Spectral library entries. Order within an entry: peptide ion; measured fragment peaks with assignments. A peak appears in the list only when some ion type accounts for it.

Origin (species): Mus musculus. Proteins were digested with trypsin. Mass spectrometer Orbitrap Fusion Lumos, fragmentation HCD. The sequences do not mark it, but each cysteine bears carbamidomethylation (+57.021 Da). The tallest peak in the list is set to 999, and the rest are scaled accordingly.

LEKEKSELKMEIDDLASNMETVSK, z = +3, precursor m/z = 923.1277
  215.1376:299 (a2)
  234.1434:369 (y2)
  243.1329:162 (b2)
  261.0898:142 (int ME)
  333.2113:146 (y3)
  415.1809:100 (int DDLA)
  434.2592:239 (y4)
  500.2708:318 (b4)
  563.3041:150 (y5)
  599.8286:92 (b10-H2O^2+)
  608.8347:179 (b10^2+)
  628.3645:119 (b5)
  673.3541:260 (b11^2+)
  694.3397:124 (y6)
  715.3864:161 (b6)
  729.8936:199 (b12^2+)
  787.4055:149 (b13^2+)
  787.9127:169 (b13^2+ 13C)
  808.3903:203 (y7)
  844.4460:187 (b7)
  844.9258:243 (b14^2+)
  895.4152:750 (y8)
  901.4667:232 (b15^2+)
  917.4554:149 (prec-NH3^3+)
  936.9897:165 (b16^2+)
  937.4850:250 (b16^2+ 13C)
  957.5187:310 (b8)
  966.4495:999 (y9)
  1062.5140:91 (y10-NH3)
  1070.5199:108 (y19^2+)
  1079.5378:393 (y10)
  1085.5994:179 (b9)
  1134.5397:91 (y20^2+)
  1194.5593:333 (y11)
  1209.5844:98 (b21-NH3^2+)
  1216.6506:134 (b10)
  1309.5868:609 (y12)
  1345.7021:115 (b11)
  1422.6654:237 (y13)
  1551.7095:169 (y14)
  1682.7551:114 (y15)
P(correct): 99%

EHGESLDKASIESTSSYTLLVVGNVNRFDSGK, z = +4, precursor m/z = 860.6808
  249.0983:409 (b2-H2O)
  267.1085:573 (b2)
  291.1654:320 (y3)
  435.1622:132 (b4-H2O)
  518.7397:135 (b10-H2O^2+)
  596.8035:140 (y11^2+)
  635.2862:107 (b6-H2O)
  646.3365:107 (y12^2+)
  653.2926:115 (b6)
  702.8835:154 (y13^2+)
  750.3029:228 (b7-H2O)
  768.3196:196 (b7)
  809.9441:135 (y15^2+)
  810.4482:159 (y15^2+ 13C)
  820.8769:124 (b16-H2O^2+)
  823.4056:169 (y7)
  856.4373:116 (prec-NH3^4+)
  891.4845:132 (y16^2+)
  891.9890:167 (y16^2+ 13C)
  922.4660:104 (y8)
  934.9904:179 (y17^2+)
  935.4874:239 (y17^2+ 13C)
  952.9289:210 (b18-H2O^2+)
  978.5098:319 (y18^2+)
  1009.4753:107 (b19-H2O^2+)
  1018.4631:131 (b19^2+)
  1019.4803:130 (y9-NH3)
  1029.0372:206 (y19^2+)
  1029.5392:289 (y19^2+ 13C)
  1058.5493:227 (y30^3+)
  1072.5457:357 (y20^2+)
  1073.0443:516 (y20^2+ 13C)
  1075.5260:106 (y10-H2O)
  1076.5131:162 (y10-NH3)
  1093.5360:999 (y10)
  1128.5759:104 (y21-NH3^2+)
  1137.0576:332 (y21^2+)
  1175.5870:122 (y11-NH3)
  1192.5985:819 (y11)
  1237.1484:161 (y23^2+)
  1291.6669:560 (y12)
  1404.7561:285 (y13)
P(correct): 99%